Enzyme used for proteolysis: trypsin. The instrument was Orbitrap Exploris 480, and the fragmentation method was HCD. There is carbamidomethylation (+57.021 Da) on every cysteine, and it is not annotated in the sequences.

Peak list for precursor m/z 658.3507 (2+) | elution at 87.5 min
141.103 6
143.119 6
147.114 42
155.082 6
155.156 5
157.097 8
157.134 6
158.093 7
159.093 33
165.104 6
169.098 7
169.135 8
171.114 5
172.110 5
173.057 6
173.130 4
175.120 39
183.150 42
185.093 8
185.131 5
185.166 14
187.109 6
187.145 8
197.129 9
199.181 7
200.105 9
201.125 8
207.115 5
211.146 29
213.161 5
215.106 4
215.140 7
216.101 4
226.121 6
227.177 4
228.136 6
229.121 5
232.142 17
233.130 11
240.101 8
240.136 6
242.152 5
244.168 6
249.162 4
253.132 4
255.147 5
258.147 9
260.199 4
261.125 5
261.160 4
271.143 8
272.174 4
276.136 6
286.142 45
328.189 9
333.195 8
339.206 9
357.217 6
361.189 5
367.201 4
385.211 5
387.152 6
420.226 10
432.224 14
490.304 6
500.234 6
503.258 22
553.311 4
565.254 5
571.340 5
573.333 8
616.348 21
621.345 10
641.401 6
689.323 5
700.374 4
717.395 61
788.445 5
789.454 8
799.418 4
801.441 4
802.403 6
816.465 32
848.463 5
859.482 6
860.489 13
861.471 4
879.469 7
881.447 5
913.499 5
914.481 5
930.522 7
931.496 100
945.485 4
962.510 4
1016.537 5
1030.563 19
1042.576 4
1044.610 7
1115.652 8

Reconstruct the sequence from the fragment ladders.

With m/z 658.3507 and charge 2+, the precursor has a neutral mass of 1314.687 Da.

Reading the y ions from the C-terminus, with water plus a proton (19.018) as the start:
y1 175.120: +156.102 = R
y2 232.142: +57.022 = G
y3 361.189: +129.047 = E
y4 432.224: +71.035 = A
y5 503.258: +71.034 = A
y6 616.348: +113.090 = L/I
y7 717.395: +101.047 = T
y8 816.465: +99.070 = V
y9 931.496: +115.031 = D
y10 1030.563: +99.067 = V
What remains between the final y ion and the whole peptide (MH+)? 285.13 = a gap consistent with E + R, or V + W

From a start of one proton (1.007), the b ions read from the N-terminal end:
b2 173.057: +172.050 = a gap consistent with D + G
b3 286.142: +113.085 = L/I
b4 385.211: +99.069 = V
b5 500.234: +115.023 = D

The steps fix (172.050 Da)LVDVTLAAEGR, where a mass stands for residues that they leave open. Each L may be isoleucine.

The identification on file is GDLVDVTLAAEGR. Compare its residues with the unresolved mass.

- GD: calculated 172.048, observed 172.050
Calculated mass 1314.678 Da; observed 1314.687 Da.

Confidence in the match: near certain, 99%
Peaks accounted for:
175.12 y1
232.14 y2
361.19 y3
432.22 y4
503.26 y5
616.35 y6
717.40 y7
816.47 y8
931.50 y9
1030.56 y10
173.06 b2
286.14 b3
385.21 b4
500.23 b5
158.09 y1-17
700.37 y7-17
367.20 b4-18
258.15 a3
357.22 a4
157.13 int(LA-28)
173.13 int(VT-28)
185.13 int(LA)
185.17 int(LV-28)
187.11 int(VD-28)
187.15 int(TL-28)
197.13 int(TL-18)
201.13 int(VT)
213.16 int(LV)
215.11 int(VD)
215.14 int(TL)
229.12 int(DL)
328.19 int(DLV)
Probable second peptide in the scan: QAALAAAFPQGIR (2+), giving b2 200.11, b3 271.14, y7 788.45, y8 859.48, y9 930.52